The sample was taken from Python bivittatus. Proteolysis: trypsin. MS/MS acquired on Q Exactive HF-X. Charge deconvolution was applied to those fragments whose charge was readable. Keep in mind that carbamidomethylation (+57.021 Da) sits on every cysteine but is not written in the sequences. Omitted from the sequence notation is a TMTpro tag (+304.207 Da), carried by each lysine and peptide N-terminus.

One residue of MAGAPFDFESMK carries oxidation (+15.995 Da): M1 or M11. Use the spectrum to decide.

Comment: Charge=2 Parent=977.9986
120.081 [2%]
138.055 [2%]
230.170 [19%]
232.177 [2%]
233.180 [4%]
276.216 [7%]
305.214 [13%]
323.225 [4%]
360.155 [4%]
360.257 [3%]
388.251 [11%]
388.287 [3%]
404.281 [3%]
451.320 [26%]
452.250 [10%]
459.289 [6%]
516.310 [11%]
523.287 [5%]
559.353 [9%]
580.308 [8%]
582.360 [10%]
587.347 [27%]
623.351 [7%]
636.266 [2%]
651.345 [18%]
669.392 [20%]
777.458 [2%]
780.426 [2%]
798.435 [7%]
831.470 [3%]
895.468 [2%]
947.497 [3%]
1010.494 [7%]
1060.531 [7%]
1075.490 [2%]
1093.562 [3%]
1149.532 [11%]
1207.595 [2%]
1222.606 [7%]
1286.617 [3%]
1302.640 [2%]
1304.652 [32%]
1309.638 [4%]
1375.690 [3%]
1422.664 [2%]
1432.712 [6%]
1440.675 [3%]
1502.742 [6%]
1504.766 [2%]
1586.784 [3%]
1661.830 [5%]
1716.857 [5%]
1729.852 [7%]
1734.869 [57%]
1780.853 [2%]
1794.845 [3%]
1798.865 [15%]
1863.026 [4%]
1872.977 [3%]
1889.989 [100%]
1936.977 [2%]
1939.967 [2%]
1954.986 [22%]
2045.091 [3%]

The site is M1, that is, M(ox)AGAPFDFESMK. The modification must be on M1, not on M11, to fit b4 at 651.345, y3 at 669.392 and y8 at 1304.652.

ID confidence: 99%
Matched peaks: y1 = 451.320; y2 = 582.360; y3 = 669.392; y4 = 798.435; y6 = 1060.531; y7 = 1207.595; y8 = 1304.652; y9 = 1375.690; y10 = 1432.712; b1 = 452.250; b2 = 523.287; b3 = 580.308; b4 = 651.345; b6 = 895.468; b7 = 1010.494; y4-H2O = 780.426; b2-CH4SO = 459.289; b3-CH4SO = 516.310; b4-CH4SO = 587.347; b6-CH4SO = 831.470; b8-CH4SO = 1093.562; b9-CH4SO = 1222.606; b10-CH4SO = 1309.638; b11-CH4SO = 1440.675; a4 = 623.351; p = 1954.986; PFD internal = 360.155; PFDFE internal = 636.266; imm F = 120.081; whole tag = 305.214